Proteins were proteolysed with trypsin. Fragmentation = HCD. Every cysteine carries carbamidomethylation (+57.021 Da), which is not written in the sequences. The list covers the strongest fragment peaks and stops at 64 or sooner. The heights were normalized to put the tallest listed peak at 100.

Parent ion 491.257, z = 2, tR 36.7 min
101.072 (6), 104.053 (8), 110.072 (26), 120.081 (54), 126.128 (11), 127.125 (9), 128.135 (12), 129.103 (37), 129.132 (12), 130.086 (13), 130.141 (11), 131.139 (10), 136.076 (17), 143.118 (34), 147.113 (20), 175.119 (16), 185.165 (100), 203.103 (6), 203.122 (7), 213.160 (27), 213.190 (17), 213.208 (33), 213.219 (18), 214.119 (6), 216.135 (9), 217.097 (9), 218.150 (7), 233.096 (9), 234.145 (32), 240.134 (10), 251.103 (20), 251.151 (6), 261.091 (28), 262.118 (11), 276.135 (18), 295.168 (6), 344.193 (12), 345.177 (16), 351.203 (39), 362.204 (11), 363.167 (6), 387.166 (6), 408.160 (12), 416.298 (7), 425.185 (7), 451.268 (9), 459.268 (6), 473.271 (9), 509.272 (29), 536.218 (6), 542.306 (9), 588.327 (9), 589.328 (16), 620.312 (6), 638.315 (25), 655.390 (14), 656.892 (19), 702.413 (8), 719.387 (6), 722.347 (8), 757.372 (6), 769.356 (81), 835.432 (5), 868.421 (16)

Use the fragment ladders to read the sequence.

The precursor at m/z 491.257 with charge 2+ has a neutral mass of 980.499 Da.

y series, read from the C-terminus, beginning at water plus a proton (19.018):
y1 147.113: +128.095 = K
y2 234.145: +87.032 = S
y3 362.204: +128.059 = Q
y4 509.272: +147.068 = F
y5 638.315: +129.043 = E
y6 769.356: +131.041 = M
y7 868.421: +99.065 = V
What remains between the final y ion and the whole peptide (MH+)? 113.09 = L/I

b ions in order from the N-terminus, measured from a proton (1.007):
b2 213.160: +212.153 = a mass that would fit L/I + V
b? 620.312: +407.152 = a stretch of undetermined residues
From the end of the b ladder to the whole peptide (MH+, less water): 343.18 = a stretch of undetermined residues

The match is LVMEFQSK (calculated mass 980.500 Da). These steps cannot tell L from I.

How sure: near certain, 99%
Ions assigned:
y1	147.11
y2	234.15
y3	362.20
y4	509.27
y5	638.32
y6	769.36
y7	868.42
b2	213.16
b5	620.31
y1-H2O	129.10
y1-NH3	130.09
y2-H2O	216.14
y3-H2O	344.19
y3-NH3	345.18
a2	185.17
int(ME-CO)	233.10
int(ME)	261.09
int(FQ)	276.14
int(FQS)	363.17
int(MEF)	408.16
int(MEFQ)	536.22
immonium Q	101.07
immonium M	104.05
immonium F	120.08